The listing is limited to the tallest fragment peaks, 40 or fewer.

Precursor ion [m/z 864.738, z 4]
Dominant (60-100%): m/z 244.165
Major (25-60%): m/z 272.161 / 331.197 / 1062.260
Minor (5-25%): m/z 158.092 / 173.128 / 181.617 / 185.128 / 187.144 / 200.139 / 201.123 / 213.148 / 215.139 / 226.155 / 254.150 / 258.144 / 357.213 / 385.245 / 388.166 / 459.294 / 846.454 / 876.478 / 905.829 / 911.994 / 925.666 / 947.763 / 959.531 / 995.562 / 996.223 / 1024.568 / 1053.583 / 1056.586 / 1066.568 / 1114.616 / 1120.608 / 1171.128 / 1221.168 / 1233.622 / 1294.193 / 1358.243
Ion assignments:
y3 +PSK	331.20
y4 +K	459.29
y7 +C(cam)NL	846.45
y8 +L	959.53
y19 2+	1120.61
y20 2+ +T	1171.13
y22 2+ +FV	1294.19
y23 2+ +K	1358.24
y23 3+	905.83
y26 3+ +GLV	995.56
y27 3+ +S	1024.57
y28 3+ +I	1062.26
b2 +(cam)-TI	272.16
b3 +I	385.25
b19 2+	1114.62
b2-H2O	254.15
a2	244.17
int. IS-CO	173.13
int. IS	201.12
int. KP	226.16
int. ISG	258.14
int. SGLV	357.21
int. LC(cam)N	388.17
Best candidate: (cam)-TIISGLVKFVTEEELNQRLVAVLC(cam)NLKPSK (0.35)

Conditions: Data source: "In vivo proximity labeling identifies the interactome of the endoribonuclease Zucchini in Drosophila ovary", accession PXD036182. The sample was taken from Drosophila melanogaster. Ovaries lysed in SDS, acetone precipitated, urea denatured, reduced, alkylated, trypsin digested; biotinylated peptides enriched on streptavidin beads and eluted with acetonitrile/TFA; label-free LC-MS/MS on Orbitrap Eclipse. Conditions of this sample: material: ovary; genotype: transgenic Zucchini-TurboID; treatment: bait: Zucchini-TurboID; extract: streptavidin-enriched biotinylated peptides. The digesting enzyme was trypsin. Note that the data were acquired on Orbitrap Eclipse with HCD fragmentation.